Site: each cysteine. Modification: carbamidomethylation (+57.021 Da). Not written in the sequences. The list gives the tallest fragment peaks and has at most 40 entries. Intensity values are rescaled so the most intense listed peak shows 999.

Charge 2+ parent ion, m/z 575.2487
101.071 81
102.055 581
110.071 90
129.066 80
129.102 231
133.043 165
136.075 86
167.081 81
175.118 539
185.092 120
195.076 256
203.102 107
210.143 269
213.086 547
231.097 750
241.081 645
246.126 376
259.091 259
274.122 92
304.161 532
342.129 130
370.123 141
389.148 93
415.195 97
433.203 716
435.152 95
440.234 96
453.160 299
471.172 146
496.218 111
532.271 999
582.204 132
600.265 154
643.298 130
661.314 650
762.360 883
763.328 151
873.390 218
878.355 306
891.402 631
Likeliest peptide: EEETEVEER
Chance of being right: 0.99
Modified residues: none
Mass error: -0.4 ppm
Explained intensity: 66%
Cleavages seen: 7 of 8
Protein: Titin-like (LOC116304391, A0A6P8ISM0)
Residues: 475-483
Order not shown by the fragments: none
Peaks accounted for:
mz,ion
102.055,a1
175.118,y1
231.097,a2
241.081,b2-H2O
259.091,b2
304.161,y2
370.123,b3-H2O
415.195,y3-H2O
433.203,y3
471.172,b4-H2O
532.271,y4
643.298,y5-H2O
661.314,y5
762.360,y6
873.390,y7-H2O
891.402,y7

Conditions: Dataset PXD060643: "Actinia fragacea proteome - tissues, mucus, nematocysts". The analysed material came from Actinia fragacea. Recorded for this sample: extract: SDT buffer protein extract, trypsin digest. Cleavage enzyme: trypsin. Instrument: Q Exactive HF (fragmentation by HCD).